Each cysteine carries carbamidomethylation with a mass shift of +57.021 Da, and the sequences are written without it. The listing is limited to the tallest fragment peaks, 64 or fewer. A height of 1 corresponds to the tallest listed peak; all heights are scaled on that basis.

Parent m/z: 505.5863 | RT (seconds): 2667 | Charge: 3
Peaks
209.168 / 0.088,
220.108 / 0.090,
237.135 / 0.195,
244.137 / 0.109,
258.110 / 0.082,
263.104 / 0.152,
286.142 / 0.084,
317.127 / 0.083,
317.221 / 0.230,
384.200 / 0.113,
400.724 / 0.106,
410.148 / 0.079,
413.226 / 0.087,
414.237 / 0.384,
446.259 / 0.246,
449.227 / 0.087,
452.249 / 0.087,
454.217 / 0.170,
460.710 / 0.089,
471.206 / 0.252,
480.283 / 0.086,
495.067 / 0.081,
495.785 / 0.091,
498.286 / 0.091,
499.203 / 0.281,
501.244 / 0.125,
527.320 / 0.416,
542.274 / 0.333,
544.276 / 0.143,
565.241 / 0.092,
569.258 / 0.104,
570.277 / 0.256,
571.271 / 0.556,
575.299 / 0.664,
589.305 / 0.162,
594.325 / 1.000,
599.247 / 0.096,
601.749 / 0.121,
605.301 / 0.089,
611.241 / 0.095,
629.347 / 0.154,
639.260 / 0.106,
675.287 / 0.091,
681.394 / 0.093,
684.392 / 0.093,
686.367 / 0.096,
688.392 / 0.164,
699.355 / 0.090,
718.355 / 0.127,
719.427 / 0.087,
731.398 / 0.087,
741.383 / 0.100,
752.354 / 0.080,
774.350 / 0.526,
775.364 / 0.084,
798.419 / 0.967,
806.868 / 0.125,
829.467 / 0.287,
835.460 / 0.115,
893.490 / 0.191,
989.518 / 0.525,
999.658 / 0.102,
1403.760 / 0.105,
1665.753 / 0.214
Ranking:
#1 VHFDAFGFNYLGK, 99%
Theoretical neutral mass: 1513.7354 Da
Precursor error: +1.1 ppm
Bonds covered: 8 of 12
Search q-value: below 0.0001
Species: Flavobacterium johnsoniae
Order not shown by the fragments: V1-H2, D4-A5, L11-K13
Explained peaks: 317.221: y3, 480.283: y4, 594.325: y5, 741.383: y6, 798.419: y7, 237.135: b2, 384.200: b3, 570.277: b5, 774.350: b7, 542.274: a5
Further peaks fit a co-eluting peptide: KDGLIPGFIEGIEK, 3+, precursor 505.95. Ions: 414.237: b4, 446.259: y4, 527.320: b5, 681.394: b7, 688.392: y6, 835.460: y7

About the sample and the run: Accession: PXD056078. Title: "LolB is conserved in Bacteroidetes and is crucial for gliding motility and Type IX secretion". Sample origin: Flavobacterium johnsoniae. Peptides were produced with trypsin as the protease. The experiment used timsTOF Pro as its mass spectrometer.